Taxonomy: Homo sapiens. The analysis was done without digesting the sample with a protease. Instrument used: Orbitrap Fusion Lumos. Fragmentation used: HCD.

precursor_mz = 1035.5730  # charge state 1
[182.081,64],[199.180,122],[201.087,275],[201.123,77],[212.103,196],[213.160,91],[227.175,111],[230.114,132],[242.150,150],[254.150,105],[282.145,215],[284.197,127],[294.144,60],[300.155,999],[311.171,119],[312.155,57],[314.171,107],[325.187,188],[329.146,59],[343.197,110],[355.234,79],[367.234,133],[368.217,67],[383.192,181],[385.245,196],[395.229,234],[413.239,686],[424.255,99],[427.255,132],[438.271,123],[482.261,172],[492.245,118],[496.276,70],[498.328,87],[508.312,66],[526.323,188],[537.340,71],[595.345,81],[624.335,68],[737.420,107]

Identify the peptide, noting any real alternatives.
EAVLIQTVY, probability 0.99

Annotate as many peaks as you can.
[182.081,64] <y1>,[199.180,122] <internal-LI-CO>,[201.087,275] <b2>,[201.123,77] <internal-TV>,[212.103,196] <internal-QT-H2O>,[213.160,91] <internal-VL>,[227.175,111] <internal-LI>,[230.114,132] <internal-QT>,[242.150,150] <internal-IQ>,[254.150,105] <?>,[282.145,215] <?>,[284.197,127] <internal-AVL>,[294.144,60] <?>,[300.155,999] <b3>,[311.171,119] <?>,[312.155,57] <?>,[314.171,107] <?>,[325.187,188] <internal-IQT-H2O>,[329.146,59] <?>,[343.197,110] <internal-IQT>,[355.234,79] <internal-LIQ>,[367.234,133] <?>,[368.217,67] <?>,[383.192,181] <?>,[385.245,196] <a4>,[395.229,234] <b4-H2O>,[413.239,686] <b4>,[424.255,99] <?>,[427.255,132] <?>,[438.271,123] <?>,[482.261,172] <?>,[492.245,118] <y4-H2O>,[496.276,70] <?>,[498.328,87] <a5>,[508.312,66] <b5-H2O>,[526.323,188] <b5>,[537.340,71] <?>,[595.345,81] <?>,[624.335,68] <?>,[737.420,107] <b7-H2O>

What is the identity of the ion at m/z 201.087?
The ion observed at m/z 201.087 is b2. It represents the first 2 residues (EA), charge 1+.

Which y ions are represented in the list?
y1.

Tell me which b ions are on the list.
b2, b3, b4 and b5.